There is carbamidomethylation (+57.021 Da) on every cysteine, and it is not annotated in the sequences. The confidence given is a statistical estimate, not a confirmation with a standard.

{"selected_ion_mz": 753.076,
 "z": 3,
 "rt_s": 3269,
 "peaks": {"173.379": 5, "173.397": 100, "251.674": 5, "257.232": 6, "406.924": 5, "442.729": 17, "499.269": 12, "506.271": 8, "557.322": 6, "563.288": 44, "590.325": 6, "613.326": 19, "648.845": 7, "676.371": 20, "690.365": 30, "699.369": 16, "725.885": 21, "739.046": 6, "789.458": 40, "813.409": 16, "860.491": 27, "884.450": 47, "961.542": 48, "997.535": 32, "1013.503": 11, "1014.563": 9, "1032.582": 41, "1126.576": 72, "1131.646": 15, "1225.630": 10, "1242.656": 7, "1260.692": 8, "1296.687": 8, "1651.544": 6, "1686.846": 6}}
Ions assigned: [(506.271, "y4"), (563.288, "y5"), (676.371, "y6"), (789.458, "y7"), (860.491, "y8"), (961.542, "y9"), (1032.582, "y10"), (1131.646, "y11"), (1260.692, "y12"), (613.326, "b5"), (813.409, "b7"), (884.450, "b8"), (442.729, "b8(2+)"), (997.535, "b9"), (499.269, "b9(2+)"), (1126.576, "b10"), (1296.687, "b12"), (648.845, "b12(2+)"), (699.369, "b13(2+)"), (1014.563, "y10-H2O"), (557.322, "y11-H2O(2+)"), (690.365, "b13-H2O(2+)"), (725.885, "b14-H2O(2+)")]
Leading candidate: LVRDEAEALEVATAILGMDIK
Certainty: 99%
PTMs: none; Chemical formula: C98H169N25O33S; Monoisotopic mass: 2256.2035 Da; Cleavages seen: 12 of 20; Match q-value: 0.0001; Measured neutral mass: 2256.206 Da; Order taken from the database: L1-E5, A6-E7, M18-K21

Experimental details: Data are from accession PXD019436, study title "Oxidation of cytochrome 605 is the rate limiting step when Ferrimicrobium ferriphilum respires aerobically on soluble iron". Source species: Ferrimicrobium acidiphilum DSM 19497. Sample details: run type: fraction series; strain: DSM 19497; material: cells; fraction: basic reverse phase fraction 02. The protease here was trypsin. Recorded with HCD fragmentation (instrument: Orbitrap Fusion).